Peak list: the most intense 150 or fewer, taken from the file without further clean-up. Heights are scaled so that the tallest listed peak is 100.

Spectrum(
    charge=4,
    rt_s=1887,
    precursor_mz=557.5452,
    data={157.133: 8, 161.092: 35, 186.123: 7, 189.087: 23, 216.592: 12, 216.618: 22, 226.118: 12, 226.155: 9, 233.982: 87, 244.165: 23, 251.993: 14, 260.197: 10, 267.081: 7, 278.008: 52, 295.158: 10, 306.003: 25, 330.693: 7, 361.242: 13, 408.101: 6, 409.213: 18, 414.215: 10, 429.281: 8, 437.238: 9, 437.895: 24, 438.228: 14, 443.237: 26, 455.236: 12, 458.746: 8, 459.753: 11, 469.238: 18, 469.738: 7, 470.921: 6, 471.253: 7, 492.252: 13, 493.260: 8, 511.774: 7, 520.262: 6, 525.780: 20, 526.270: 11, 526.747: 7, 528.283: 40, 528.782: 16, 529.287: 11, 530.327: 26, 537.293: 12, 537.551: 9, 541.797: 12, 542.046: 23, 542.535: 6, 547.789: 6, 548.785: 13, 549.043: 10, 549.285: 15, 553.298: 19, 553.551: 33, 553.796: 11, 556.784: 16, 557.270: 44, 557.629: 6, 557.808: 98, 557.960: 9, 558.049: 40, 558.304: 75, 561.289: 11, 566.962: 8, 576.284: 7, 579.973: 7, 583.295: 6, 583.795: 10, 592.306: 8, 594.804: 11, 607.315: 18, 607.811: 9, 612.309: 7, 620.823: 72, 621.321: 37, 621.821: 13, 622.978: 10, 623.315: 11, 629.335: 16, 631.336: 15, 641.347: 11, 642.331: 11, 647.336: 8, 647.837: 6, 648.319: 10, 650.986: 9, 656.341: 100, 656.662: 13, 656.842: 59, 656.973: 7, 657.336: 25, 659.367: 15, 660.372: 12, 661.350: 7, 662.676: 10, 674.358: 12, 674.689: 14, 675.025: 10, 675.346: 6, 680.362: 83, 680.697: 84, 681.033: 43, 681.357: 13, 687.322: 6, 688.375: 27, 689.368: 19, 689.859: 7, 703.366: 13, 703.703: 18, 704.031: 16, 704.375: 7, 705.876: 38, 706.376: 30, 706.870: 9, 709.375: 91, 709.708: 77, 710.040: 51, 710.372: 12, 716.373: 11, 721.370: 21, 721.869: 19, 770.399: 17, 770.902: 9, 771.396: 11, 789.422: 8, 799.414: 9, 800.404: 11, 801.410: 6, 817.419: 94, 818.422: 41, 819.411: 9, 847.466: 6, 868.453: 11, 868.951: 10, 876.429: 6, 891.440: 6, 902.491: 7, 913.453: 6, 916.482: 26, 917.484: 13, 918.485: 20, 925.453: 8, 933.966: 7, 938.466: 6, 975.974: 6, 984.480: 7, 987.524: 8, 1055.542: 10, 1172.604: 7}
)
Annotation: 260.197 -> y2, 361.242 -> y3, 459.753 -> y9^2, 528.283 -> y10^2, 592.306 -> y11^2, 620.823 -> y12^2, 414.215 -> y12^3, 656.341 -> y13^2, 437.895 -> y13^3, 705.876 -> y14^2, 470.921 -> y14^3, 770.399 -> y15^2, 868.453 -> y17^2, 631.336 -> y18^3, 680.362 -> y19^3, 709.375 -> y20^3, 189.087 -> b2, 492.252 -> b4, 295.158 -> b5^2, 688.375 -> b6, 817.419 -> b7, 409.213 -> b7^2, 916.482 -> b8, 458.746 -> b8^2, 987.524 -> b9, 1172.604 -> b11, 933.966 -> b18^2, 622.978 -> b18^3, 984.480 -> b19^2, 656.662 -> b19^3, 583.795 -> y11-NH3^2, 612.309 -> y12-NH3^2, 647.336 -> y13-H2O^2, 799.414 -> b7-H2O, 800.404 -> b7-NH3, 925.453 -> b18-NH3^2, 975.974 -> b19-NH3^2, 161.092 -> a2, 789.422 -> a7, 553.298 -> int. PVEVAG, 438.228 -> y13^3 isotope, 471.253 -> y14^3 isotope, 493.260 -> b4 isotope, 528.782 -> y10^2 isotope, 529.287 -> y10^2 2nd isotope, 621.321 -> y12^2 isotope, 621.821 -> y12^2 2nd isotope, 623.315 -> b18^3 isotope, 647.837 -> y13-H2O^2 isotope, 656.842 -> y13^2 isotope, 680.697 -> y19^3 isotope, 681.033 -> y19^3 2nd isotope, 706.376 -> y14^2 isotope, 709.708 -> y20^3 isotope, 710.040 -> y20^3 2nd isotope, 710.372 -> y20^3 3rd isotope, 770.902 -> y15^2 isotope, 801.410 -> b7-NH3 isotope, 818.422 -> b7 isotope, 868.951 -> y17^2 isotope, 917.484 -> b8 isotope
Ranking:
1. TSFRPVEVAGQHGGRSAETLK (very high)
Mods: none; Share of listed intensity explained: 52%; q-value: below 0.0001; Neutral mass: 2226.152 Da
Apparently also in the isolation window: RTGQPM[Oxidation]IHIYLDKETGKPK (4+), giving 244.165 -> y2, 429.281 -> y4, 443.237 -> b4, 530.327 -> y5, 659.367 -> y6, 687.322 -> b6, 902.491 -> y8

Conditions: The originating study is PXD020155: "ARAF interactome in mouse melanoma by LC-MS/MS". The origin of the sample is Mus musculus. Sample details: strain: NRAS-mutated mouse melanoma cells; material: cultured melanoma cells; medium: HAM F-12 with 10% fetal bovine serum; extract: anti-ARAF immunoprecipitation, on-bead tryptic digest. The digest was prepared with trypsin. The measurements used Q Exactive HF-X as the mass spectrometer and HCD for fragmentation.